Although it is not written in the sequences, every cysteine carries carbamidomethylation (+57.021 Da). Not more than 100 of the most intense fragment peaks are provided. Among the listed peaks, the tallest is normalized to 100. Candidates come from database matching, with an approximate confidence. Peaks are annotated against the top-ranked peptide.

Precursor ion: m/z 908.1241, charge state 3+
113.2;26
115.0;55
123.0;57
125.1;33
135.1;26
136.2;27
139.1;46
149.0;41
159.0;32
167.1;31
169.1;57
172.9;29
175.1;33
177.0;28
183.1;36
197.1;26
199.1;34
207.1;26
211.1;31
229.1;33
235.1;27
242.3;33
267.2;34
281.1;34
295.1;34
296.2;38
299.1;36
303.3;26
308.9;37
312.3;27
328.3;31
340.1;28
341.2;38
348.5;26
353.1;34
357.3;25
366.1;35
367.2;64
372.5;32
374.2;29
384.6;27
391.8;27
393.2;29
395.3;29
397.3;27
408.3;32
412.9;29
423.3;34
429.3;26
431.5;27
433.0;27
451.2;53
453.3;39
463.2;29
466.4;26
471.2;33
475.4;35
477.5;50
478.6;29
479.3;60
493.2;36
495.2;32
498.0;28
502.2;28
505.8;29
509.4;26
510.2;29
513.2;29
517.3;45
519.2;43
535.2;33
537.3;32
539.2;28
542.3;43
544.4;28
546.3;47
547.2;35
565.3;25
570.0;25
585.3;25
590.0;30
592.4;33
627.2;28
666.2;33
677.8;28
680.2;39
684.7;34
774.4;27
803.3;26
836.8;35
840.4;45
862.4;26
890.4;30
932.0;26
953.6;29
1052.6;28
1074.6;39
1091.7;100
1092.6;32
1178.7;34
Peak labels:
  175.1 y1
  680.2 y5
  397.3 y6²⁺
  498.0 y8²⁺
  1091.7 y9
  1178.7 y10
  590.0 y10²⁺
  235.1 b2
  366.1 b3
  479.3 b4
  592.4 b5
  207.1 a2
  136.2 Y immonium
  159.0 W immonium
  1092.6 y9+i
Sequence: YAMILPELIGGSADLSPSNLTMWSR 0.90
Modified residues: none | Formula: C121H192N30O37S2 | Monoisotopic mass: 2721.3506 Da | Bonds covered: 10 of 24 | From protein: Transketolase (tkt, P57195) | Residues: 368-392 | Measured neutral mass: 2721.350 Da

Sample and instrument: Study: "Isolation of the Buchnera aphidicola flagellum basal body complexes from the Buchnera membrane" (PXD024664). The sample under study is from Buchnera aphidicola str. APS (Acyrthosiphon pisum). Tests a procedure to isolate flagellum basal body complexes from the membrane of the aphid endosymbiont Buchnera aphidicola. Samples were taken at five successive purification steps (lysate, pH 10, first spin, third spin, final pellet) and analysed by proteomics to follow the enrichment of flagellum-related proteins. Buchnera cells isolated from pea aphids, lysed (lysozyme, EDTA, Triton, DNase), pH 10, 5000g spins, 30,000g pellet in TET buffer; SDS-PAGE bands excised; C18 nanoLC-MS/MS on Orbitrap Fusion, HCD; SEQUEST/Proteome Discoverer. Sample conditions: strain: APS (symbiont of Acyrthosiphon pisum); material: Buchnera cells isolated from pea aphids; host: Acyrthosiphon pisum line LSR1, 4th instar. Digestion enzyme: trypsin. MS used: Orbitrap Fusion. Fragment tolerance: 0.5 m/z.